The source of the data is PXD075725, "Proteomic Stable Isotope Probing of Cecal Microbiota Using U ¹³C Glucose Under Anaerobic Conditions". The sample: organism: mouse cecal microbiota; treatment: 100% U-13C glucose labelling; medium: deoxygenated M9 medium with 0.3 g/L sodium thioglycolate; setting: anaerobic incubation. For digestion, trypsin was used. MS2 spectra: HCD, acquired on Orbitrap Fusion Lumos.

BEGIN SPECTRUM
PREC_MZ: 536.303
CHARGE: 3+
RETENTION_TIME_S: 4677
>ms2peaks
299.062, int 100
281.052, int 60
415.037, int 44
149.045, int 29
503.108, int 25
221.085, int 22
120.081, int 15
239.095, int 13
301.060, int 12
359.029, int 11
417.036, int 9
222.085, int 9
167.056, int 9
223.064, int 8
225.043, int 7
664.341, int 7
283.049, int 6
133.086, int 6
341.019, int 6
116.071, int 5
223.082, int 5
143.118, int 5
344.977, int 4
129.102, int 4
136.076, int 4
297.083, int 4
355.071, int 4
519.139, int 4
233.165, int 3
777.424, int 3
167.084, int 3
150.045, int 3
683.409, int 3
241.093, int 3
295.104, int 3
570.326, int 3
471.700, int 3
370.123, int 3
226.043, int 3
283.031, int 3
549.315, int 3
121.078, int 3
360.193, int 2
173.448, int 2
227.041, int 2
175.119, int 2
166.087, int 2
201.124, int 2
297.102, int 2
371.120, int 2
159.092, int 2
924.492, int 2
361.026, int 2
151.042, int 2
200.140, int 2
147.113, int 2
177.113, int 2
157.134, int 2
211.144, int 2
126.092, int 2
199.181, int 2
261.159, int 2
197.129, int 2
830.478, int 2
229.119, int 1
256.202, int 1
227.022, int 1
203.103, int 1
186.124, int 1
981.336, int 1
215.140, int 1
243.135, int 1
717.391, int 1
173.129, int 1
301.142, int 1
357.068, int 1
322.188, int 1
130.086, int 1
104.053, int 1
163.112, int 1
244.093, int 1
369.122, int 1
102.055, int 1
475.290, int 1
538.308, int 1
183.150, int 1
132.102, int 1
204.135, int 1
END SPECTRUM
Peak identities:
120.081 → imm. F
175.119 → y1
322.188 → y2
549.315 → y4
570.326 → b6
664.341 → y5
683.409 → b7
777.424 → y6
830.478 → b8
924.492 → y7
Proposed peptides:
1. GGKDVLLFIDNIFR - 90%
Mods: none | Formula: C75H119N19O20 | Matched intensity: 7% | Bonds covered: 7 of 13 | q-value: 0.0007 | Observed mass: 1605.887 Da